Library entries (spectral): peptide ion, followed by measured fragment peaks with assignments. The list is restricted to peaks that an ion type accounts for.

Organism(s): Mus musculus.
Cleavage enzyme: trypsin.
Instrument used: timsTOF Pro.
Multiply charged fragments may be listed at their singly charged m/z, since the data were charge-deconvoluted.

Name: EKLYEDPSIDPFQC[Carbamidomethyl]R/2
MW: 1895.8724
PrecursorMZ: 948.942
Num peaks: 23
335.148 1 y2
371.226 4 b3
506.293 1 a4
516.281 1 b4-H2O
521.222 1 internal LYED
534.287 3 b4
645.321 2 b5-H2O
663.333 4 b5
690.294 1 y5-NH3
707.326 24 y5
760.348 4 b6-H2O
778.360 15 b6
822.353 6 y6
935.447 1 y7
1022.471 2 y8
1075.528 1 b9
1119.522 19 y9
1190.561 2 b10
1234.548 5 y10
1363.595 1 y11
1639.742 2 y13
1767.835 3 y14
1896.875 100 p
Estimated probability: 0.99